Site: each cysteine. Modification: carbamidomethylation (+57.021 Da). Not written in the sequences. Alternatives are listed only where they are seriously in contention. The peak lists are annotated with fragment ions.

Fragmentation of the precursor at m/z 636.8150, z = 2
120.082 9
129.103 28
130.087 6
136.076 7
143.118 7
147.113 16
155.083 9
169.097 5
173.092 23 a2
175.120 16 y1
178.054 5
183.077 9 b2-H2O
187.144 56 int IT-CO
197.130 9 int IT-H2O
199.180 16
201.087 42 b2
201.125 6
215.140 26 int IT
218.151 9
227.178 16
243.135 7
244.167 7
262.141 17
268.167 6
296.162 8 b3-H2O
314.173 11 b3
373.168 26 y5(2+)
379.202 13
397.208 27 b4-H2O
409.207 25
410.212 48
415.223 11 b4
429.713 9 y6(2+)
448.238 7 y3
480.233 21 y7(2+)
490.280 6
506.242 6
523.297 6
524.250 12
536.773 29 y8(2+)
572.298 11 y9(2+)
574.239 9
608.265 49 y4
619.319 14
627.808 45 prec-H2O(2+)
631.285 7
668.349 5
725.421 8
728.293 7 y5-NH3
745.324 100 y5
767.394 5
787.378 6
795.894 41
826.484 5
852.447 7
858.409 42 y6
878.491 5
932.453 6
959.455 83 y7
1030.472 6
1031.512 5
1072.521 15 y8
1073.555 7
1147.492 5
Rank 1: EAITLHCLCR
Reliability: 99%
Modifications: only the fixed ones | Calculated monoisotopic mass: 1271.6115 Da | Precursor mass error: +3.1 ppm | Intensity explained: 61% | Bonds covered: 8 of 9 | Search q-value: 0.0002 | Precursor neutral mass: 1271.615 Da | Order not shown by the fragments: L8-C9

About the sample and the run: Digestion of the proteins employed trypsin. Tandem mass spectra were obtained on LTQ Orbitrap Elite by means of HCD fragmentation.